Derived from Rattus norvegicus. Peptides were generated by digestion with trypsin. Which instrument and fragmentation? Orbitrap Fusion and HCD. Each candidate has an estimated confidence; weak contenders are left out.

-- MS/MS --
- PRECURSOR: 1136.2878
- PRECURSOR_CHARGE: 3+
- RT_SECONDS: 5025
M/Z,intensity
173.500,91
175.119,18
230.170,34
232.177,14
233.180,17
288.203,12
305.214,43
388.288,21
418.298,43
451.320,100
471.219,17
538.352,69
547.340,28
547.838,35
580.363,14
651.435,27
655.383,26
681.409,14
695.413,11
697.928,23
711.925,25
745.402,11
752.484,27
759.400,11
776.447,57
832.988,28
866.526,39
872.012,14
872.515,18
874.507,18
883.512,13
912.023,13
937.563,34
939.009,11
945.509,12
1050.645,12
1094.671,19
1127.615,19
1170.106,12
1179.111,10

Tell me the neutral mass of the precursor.
Evaluating 3 × (m/z − 1.00728) gives 3405.842 Da.

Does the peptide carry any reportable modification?
Yes, this peptide has a TMTpro tag on the N-terminus, a TMTpro tag on K2, carbamidomethylation on C16 and a TMTpro tag on K24.

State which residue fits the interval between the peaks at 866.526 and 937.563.
With a residue mass of 71.037, alanine (A) matches the gap of 71.037.

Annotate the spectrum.
451.320	y1 +K(+304.21)
538.352	y2 +S
651.435	y3 +L
752.484	y4 +T
866.526	y5 +N
937.563	y6 +A
1050.645	y7 +I
418.298	b1 +(+304.21)-I
1094.671	b4 +K(+304.21)ED
547.838	b4++
655.383	b7++ +GTG
711.925	b8++ +I
776.447	b9++ +E
832.988	b10++ +L
883.512	b11++ +T
912.023	b12++ +G
1179.111	b17++
874.507	b11-H2O++
1170.106	b17-H2O++
305.214	cleaved tag

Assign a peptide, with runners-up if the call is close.
#1 (+304.21)-IK(+304.21)EDGTGIELTGTGSC(+57.02)EIANTLSK(+304.21), probability 0.98

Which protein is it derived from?
Alpha-1-macroglobulin (A1m, Q63041), residues 325 to 348; number of other genes with the same peptide: 1.

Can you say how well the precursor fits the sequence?
The error is -2.0 ppm, given a calculated m/z of 1136.2900.

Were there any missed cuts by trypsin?
The chain stayed uncut after K2, which makes 1.

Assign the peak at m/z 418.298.
m/z 418.298 = b1; the first residue (I), charge 1+.